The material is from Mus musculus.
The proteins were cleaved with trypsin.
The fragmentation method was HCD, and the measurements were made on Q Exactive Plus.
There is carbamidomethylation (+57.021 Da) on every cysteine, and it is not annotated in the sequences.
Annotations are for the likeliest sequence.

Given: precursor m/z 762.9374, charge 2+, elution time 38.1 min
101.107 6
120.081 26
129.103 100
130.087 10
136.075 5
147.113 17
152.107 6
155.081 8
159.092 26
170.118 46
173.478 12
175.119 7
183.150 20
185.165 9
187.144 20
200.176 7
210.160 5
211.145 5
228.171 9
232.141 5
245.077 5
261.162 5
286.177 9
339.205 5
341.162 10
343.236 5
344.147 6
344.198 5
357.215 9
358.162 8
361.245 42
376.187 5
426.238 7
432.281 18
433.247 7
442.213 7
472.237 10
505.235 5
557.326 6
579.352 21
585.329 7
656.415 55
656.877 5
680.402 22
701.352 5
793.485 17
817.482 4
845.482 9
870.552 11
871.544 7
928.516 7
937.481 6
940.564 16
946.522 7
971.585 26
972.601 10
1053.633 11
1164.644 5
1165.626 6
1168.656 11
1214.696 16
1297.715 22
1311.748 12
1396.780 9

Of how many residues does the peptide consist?
Residue count: 12.

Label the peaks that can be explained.
y1 +K: 147.113
y2 +K[hydroxyisobutyryl]: 361.245
y3 +A: 432.281
y4 +F: 579.352
y5 +T: 680.402
y6 +L: 793.485
y7 +F: 940.564
y8 +L: 1053.633
y9 +D: 1168.656
y10 +E: 1297.715
y11 +V: 1396.780
b2 +KV: 228.171
b3 +E: 357.215
b4 +D: 472.237
b5 +L: 585.329
b7 +FL: 845.482
b8 +T: 946.522
b10 +FA: 1164.644
y1-H2O: 129.103
y1-NH3: 130.087
y2-H2O: 343.236
b2-H2O: 210.160
b2-NH3: 211.145
b3-H2O: 339.205
b8-H2O: 928.516
a1: 101.107
a2: 200.176
a7: 817.482
VED internal: 344.147
EDL internal: 358.162
DLF internal: 376.187
FAK[hydroxyisobutyryl] internal: 433.247
EDLF internal: 505.235
imm F: 120.081

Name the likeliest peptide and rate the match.
1. KVEDLFLTFAK[hydroxyisobutyryl]K, probability 0.90

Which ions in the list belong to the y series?
y1, y2, y3, y4, y5, y6, y7, y8, y9, y10 and y11.